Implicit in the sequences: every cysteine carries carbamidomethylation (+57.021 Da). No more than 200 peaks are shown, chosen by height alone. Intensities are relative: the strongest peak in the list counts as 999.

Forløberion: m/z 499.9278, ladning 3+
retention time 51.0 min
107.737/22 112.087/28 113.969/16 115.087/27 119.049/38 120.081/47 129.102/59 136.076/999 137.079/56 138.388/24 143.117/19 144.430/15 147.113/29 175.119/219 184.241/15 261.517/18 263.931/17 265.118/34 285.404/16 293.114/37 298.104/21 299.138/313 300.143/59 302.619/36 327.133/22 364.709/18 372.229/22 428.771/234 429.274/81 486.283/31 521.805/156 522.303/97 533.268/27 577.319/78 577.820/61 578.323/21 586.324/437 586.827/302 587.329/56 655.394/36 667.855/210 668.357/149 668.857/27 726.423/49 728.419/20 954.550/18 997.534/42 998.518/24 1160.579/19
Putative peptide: YYEADLALRLDR (secure)
Elemental formula: C67H104N18O21; Bond coverage: 7 of 11; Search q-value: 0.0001; Neutral mass: 1496.762 Da; Stretches of unproven order: A7-D11
Assigned peaks:
112.087	immonium R-NH3
136.076	immonium Y
137.079	immonium Y 13C
175.119	y1
265.118	YE-CO internal
293.114	YE internal
299.138	a2
300.143	a2 13C
327.133	b2
372.229	y6^2
428.771	y7^2
429.274	y7^2 13C
486.283	y8^2
521.805	y9^2
522.303	y9^2 13C
577.319	y10-H2O^2
577.820	y10-H2O^2 13C
578.323	y10-H2O^2 13C2
586.324	y10^2
586.827	y10^2 13C
587.329	y10^2 13C2
667.855	y11^2
668.357	y11^2 13C
668.857	y11^2 13C2
726.423	y6-NH3

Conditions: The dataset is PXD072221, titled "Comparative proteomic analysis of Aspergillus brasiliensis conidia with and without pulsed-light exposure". The biological material was derived from Aspergillus brasiliensis CBS 101740. Conditions of this sample: strain: CBS 101740; material: conidia; treatment: pulsed light; dose: 1.24 J/cm2. The peptides result from digestion with trypsin. Source instrument: Q Exactive HF.